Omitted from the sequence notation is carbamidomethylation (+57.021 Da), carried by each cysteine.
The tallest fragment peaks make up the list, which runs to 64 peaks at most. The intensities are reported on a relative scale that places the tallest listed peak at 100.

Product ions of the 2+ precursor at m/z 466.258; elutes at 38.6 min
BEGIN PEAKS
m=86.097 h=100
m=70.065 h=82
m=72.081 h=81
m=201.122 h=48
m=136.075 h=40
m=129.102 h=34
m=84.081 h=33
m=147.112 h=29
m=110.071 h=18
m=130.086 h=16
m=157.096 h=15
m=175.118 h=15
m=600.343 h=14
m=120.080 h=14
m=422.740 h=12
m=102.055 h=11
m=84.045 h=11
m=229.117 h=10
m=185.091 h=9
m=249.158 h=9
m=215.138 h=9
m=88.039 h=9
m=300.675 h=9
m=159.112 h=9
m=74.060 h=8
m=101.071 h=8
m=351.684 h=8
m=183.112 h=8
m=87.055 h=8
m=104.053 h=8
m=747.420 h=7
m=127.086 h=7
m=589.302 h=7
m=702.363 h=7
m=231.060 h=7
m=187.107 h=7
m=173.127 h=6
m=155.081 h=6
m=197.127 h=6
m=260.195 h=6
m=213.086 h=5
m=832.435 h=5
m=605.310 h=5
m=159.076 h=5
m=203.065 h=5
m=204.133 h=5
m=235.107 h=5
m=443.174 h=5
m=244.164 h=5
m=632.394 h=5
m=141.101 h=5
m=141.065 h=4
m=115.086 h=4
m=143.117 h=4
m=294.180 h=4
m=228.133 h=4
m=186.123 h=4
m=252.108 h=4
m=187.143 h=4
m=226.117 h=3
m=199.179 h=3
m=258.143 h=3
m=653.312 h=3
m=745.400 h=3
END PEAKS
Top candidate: SPDTLASIK
Conf.: near certain, 99%
Lower-ranked matches: nothing close
Molecular formula: C40H70N10O15 | Monoisotopic mass: 930.5022 Da | Intensity explained: 48% | Cleavages seen: 5 of 8 | Neutral mass: 930.501 Da | Stretches of unproven order: T4-S7
Assigned peaks: 70.065 -> imm. P | 74.060 -> imm. T | 84.081 -> imm. K-NH3 | 86.097 -> imm. L/I | 88.039 -> imm. D | 129.102 -> y1-H2O | 130.086 -> y1-NH3 | 147.112 -> y1 | 157.096 -> a2 | 185.091 -> b2 | 201.122 -> y4-NH3(2+) | 260.195 -> y2 | 422.740 -> y8(2+) | 632.394 -> y6 | 747.420 -> y7

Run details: Taxonomy: Sparus aurata. The sample: material: skin mucus; treatment: repeated net-handling. Digestion: trypsin. Run on Q Exactive.